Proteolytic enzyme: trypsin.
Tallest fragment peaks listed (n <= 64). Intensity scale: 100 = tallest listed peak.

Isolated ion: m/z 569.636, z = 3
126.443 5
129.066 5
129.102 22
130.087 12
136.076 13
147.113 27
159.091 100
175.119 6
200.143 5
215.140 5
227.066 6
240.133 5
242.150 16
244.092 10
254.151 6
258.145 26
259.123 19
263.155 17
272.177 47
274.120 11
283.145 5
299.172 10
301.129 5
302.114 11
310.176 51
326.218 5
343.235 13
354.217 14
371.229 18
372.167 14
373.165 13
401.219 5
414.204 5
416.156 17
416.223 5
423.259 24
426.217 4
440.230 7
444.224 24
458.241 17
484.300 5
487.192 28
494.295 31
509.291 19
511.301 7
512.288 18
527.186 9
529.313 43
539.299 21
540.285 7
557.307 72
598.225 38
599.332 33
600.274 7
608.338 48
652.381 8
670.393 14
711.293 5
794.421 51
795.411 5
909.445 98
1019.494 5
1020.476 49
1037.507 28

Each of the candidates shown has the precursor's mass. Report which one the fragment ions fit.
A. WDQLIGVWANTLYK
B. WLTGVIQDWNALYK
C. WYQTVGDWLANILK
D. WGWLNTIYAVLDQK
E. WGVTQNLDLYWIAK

WLTGVIQDWNALYK, labeled B. Series b and y, matched ions: 4 for A, 12 for B, 1 for C, 1 for D and 2 for E.

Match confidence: 99%
Ions assigned:
- y1+, 147.113
- y2+, 310.176
- y3+, 423.259
- y4+, 494.295
- y5+, 608.338
- y6+, 794.421
- y7+, 909.445
- y8+, 1037.507
- b3+, 401.219
- b4+, 458.241
- b5+, 557.307
- b6+, 670.393
- y1-H2O+, 129.102
- y1-NH3+, 130.087
- y8-H2O+, 1019.494
- y8-NH3+, 1020.476
- b4-H2O+, 440.230
- b5-H2O+, 539.299
- b6-H2O+, 652.381
- a2+, 272.177
- a5+, 529.313
- LT internal, 215.140
- TGV-H2O internal, 240.133
- IQ internal, 242.150
- QD internal, 244.092
- TGV internal, 258.145
- DW-CO internal, 274.120
- NAL internal, 299.172
- WN internal, 301.129
- DW internal, 302.114
- LTGV internal, 371.229
- WNA internal, 372.167
- DWN internal, 416.156
- DWNA internal, 487.192
- immonium Y, 136.076
- immonium W, 159.091